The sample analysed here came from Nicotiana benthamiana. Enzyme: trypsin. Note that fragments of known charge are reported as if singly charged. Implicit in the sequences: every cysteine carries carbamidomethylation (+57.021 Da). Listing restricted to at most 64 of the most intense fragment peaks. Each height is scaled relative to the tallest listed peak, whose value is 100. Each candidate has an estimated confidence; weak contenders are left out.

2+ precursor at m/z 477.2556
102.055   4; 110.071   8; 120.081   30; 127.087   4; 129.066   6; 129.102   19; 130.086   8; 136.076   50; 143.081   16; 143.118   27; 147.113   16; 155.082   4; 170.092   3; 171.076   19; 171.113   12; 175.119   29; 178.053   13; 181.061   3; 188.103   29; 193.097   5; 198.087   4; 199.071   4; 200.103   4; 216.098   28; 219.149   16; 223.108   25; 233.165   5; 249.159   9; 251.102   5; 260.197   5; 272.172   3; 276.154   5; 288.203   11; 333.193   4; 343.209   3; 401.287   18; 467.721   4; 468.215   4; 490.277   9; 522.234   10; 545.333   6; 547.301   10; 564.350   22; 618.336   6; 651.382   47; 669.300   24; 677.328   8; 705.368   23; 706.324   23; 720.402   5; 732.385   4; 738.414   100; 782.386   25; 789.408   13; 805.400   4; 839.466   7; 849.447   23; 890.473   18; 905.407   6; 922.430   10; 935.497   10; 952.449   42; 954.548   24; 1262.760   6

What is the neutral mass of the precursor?
First m/z − 1.00728, then × 2: 952.497 Da.

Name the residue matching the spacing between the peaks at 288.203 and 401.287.
The spacing of 113.084 matches leucine or isoleucine (L/I), whose residue mass is 113.084.

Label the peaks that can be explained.
175.119 → y1
288.203 → y2
401.287 → y3
564.350 → y4
651.382 → y5
738.414 → y6
839.466 → y7
216.098 → b2
720.402 → y6-H2O
198.087 → b2-H2O
199.071 → b2-NH3
188.103 → a2
136.076 → imm(Y)

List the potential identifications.
NTSSYIIR
Match probability: 99%

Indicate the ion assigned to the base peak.
It is y6 at m/z 738.414: the last 6 residues (SSYIIR), charge 1+.

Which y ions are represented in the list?
y1, y2, y3, y4, y5, y6 and y7.

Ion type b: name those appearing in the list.
b2.